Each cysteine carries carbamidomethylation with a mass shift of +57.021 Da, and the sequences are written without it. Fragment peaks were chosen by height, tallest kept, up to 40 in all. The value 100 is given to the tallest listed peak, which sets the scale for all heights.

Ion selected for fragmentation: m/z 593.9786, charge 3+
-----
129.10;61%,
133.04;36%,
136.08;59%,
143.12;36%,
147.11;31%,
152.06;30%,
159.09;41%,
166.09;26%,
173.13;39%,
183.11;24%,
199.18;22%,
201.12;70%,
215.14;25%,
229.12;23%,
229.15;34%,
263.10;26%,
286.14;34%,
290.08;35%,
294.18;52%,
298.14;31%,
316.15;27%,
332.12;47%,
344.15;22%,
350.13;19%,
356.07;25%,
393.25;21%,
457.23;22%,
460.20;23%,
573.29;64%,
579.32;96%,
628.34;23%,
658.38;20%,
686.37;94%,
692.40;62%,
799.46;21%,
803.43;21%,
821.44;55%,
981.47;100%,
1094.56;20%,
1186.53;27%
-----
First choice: TKDDIIICEIGEVFK, confident
Modifications: only the fixed ones; Formula: C79H130N18O26S; Theoretical neutral mass: 1778.9124 Da; Mass error: +0.9 ppm; Bond coverage: 10 of 14; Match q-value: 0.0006; Protein's organism: Mus musculus; Measured neutral mass: 1778.914 Da; Stretches of unproven order: T1-D4, G11-E12
Annotated peaks:
mz,ion
981.47,y8
579.32,y5
686.37,b6
201.12,DI-28 internal
573.29,b5
692.40,y6
129.10,y1-18
821.44,y7
294.18,y2
133.04,imm. C(cam)
290.08,CE internal
286.14,GEV internal
147.11,y1
229.12,DI internal
460.20,b4
457.23,DDII internal
344.15,DDI internal
393.25,y3
799.46,b7
803.43,y7-18
1094.56,y9
658.38,a6

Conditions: The sample was obtained from Mus musculus. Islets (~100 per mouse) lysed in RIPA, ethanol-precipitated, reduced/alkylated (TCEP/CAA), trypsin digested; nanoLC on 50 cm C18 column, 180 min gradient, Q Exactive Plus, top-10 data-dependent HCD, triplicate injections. Recorded for this sample: strain: NOD; material: pancreatic islets. The protease here was trypsin. Where isotope peaks gave a fragment's charge, it was converted to its singly charged m/z.